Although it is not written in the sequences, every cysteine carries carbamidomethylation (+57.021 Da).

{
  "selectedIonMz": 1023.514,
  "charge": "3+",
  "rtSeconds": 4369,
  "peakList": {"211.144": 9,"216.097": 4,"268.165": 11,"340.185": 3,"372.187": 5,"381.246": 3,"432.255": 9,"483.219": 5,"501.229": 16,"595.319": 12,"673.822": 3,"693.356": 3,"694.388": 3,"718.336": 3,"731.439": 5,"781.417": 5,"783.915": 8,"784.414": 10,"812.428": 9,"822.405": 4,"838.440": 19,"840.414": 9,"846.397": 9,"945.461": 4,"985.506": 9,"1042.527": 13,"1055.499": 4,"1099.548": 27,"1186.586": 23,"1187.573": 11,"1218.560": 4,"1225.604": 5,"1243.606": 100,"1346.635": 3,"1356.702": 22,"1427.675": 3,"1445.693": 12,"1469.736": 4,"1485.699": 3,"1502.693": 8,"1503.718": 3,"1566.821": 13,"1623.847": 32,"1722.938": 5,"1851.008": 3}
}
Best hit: EK[GG]EPLESQYQVGPLLGSGGFGSVYSGIR
Assignment confidence: high
PTMs: a diglycine remnant of ubiquitin on K2; Explained intensity: 92%; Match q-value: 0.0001
Peak labels: 211.14: internal-PL; 216.10: internal-SQ; 268.17: internal-GPL; 340.19: internal-EPL; 372.19: b2; 381.25: internal-GPLL; 432.26: y4; 483.22: b3-H2O; 501.23: b3; 595.32: y5; 673.82: b10++; 693.36: b5-H2O; 694.39: y6; 718.34: internal-PLESQY; 781.42: y7; 783.92: y16++; 784.41: y16++ isotope; 812.43: y17++; 822.41: b6-H2O; 838.44: y8; 840.41: b6; 985.51: y9; 1042.53: y10; 1055.50: b8; 1099.55: y11; 1186.59: y12; 1218.56: b9; 1225.60: y13-H2O; 1243.61: y13; 1346.64: b10; 1356.70: y14; 1427.68: b11-H2O; 1445.69: b11; 1485.70: b12-NH3; 1502.69: b12; 1566.82: y16; 1623.85: y17; 1722.94: y18

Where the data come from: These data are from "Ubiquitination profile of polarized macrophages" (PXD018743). Organism(s): Mus musculus. Sample conditions: material: macrophages; treatment: lipopolysaccharide; extract: K-ε-GG ubiquitin remnant peptide enrichment. The digest was prepared with trypsin. The instrument in this experiment was Q Exactive; ions were fragmented by HCD.